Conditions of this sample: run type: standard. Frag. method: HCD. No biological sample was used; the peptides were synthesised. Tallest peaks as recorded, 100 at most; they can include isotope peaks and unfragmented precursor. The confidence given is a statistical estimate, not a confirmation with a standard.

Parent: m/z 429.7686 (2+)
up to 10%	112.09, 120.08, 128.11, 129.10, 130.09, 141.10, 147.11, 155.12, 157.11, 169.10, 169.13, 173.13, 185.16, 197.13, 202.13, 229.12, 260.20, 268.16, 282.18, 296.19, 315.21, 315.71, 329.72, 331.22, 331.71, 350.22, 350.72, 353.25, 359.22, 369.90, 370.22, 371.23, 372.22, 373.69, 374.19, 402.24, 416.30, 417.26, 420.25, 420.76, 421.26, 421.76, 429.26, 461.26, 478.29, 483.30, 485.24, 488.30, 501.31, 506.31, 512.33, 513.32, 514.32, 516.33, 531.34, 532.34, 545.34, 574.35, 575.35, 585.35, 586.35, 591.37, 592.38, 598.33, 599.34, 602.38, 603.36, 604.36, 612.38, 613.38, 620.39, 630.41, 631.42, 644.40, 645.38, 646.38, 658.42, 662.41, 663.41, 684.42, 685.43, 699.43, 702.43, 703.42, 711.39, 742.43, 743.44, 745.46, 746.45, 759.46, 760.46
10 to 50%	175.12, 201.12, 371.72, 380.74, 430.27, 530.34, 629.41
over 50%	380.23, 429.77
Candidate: VPALFRR
Estimated confidence: confident, 98%
Neutral mass: 857.523 Da
What each peak is:
112.09 R-NH3 immonium
120.08 F immonium
141.10 internal PA-CO
157.11 y1-H2O
169.10 internal PA
169.13 a2
175.12 y1
197.13 b2
268.16 b3
282.18 internal PAL
296.19 y4++
331.22 y2
331.71 y5++
371.72 y6-NH3++
372.22 y6-NH3++ isotope
380.23 y6++
380.74 y6++ isotope
417.26 internal LFR
420.76 precursor-H2O++
421.26 precursor-NH3++
421.76 precursor-NH3++ isotope
429.77 precursor++
430.27 precursor++ isotope
461.26 y3-NH3
478.29 y3
488.30 internal ALFR
574.35 y4-NH3
575.35 y4-NH3 isotope
585.35 internal PALFR
586.35 internal PALFR isotope
591.37 y4
592.38 y4 isotope
645.38 y5-NH3
646.38 y5-NH3 isotope
662.41 y5
663.41 y5 isotope
684.42 b6
685.43 b6 isotope
742.43 y6-NH3
743.44 y6-NH3 isotope
759.46 y6
760.46 y6 isotope